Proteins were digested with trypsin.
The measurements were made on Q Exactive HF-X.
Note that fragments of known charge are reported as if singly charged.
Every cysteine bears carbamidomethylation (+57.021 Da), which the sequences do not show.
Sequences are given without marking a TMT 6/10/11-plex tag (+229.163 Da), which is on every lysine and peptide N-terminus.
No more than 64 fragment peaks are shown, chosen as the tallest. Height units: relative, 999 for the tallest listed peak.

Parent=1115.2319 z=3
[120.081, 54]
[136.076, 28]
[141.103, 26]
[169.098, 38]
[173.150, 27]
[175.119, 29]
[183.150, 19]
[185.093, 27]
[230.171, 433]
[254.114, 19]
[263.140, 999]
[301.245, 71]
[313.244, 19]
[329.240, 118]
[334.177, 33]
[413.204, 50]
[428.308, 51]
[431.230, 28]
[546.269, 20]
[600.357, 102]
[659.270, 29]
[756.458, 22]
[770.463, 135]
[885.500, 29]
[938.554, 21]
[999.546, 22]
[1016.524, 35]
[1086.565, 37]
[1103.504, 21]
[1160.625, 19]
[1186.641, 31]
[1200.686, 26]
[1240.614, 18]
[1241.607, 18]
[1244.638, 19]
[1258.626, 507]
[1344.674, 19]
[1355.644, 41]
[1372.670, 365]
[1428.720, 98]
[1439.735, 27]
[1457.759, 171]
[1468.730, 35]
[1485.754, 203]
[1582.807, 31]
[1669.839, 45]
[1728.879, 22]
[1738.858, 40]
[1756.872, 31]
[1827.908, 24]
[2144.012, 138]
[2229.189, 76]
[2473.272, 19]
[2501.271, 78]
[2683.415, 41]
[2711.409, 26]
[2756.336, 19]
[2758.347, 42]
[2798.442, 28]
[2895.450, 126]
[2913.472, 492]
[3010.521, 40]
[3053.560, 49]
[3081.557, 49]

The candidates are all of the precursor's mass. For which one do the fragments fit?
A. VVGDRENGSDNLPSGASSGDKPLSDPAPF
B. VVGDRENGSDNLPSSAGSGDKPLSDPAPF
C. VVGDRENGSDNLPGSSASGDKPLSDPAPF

B fits best.

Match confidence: confident, 99%
Annotation:
  263.140 y2 +PF
  334.177 y3 +A
  431.230 y4 +P
  1200.686 y9
  329.240 b1 +V
  428.308 b2 +V
  600.357 b4 +GD
  756.458 b5 +R
  885.500 b6 +E
  999.546 b7 +N
  1258.626 b10 +GSD
  1372.670 b11 +N
  1485.754 b12 +L
  1582.807 b13 +P
  1669.839 b14 +S
  1756.872 b15 +S
  1827.908 b16 +A
  2144.012 b20
  2501.271 b21 +K
  2711.409 b23 +PL
  2798.442 b24 +S
  2913.472 b25 +D
  3010.521 b26 +P
  3081.557 b27 +A
  1240.614 b10-H2O
  1241.607 b10-NH3
  1355.644 b11-NH3
  1468.730 b12-NH3
  1738.858 b15-H2O
  2895.450 b25-H2O
  301.245 a1
  1344.674 a11
  1457.759 a12
  1728.879 a15
  2473.272 a21
  2683.415 a23
  3053.560 a27
  141.103 internal PA-CO
  169.098 internal PA
  185.093 internal PS
  413.204 internal PLSD
  120.081 immonium F
  230.171 tag ion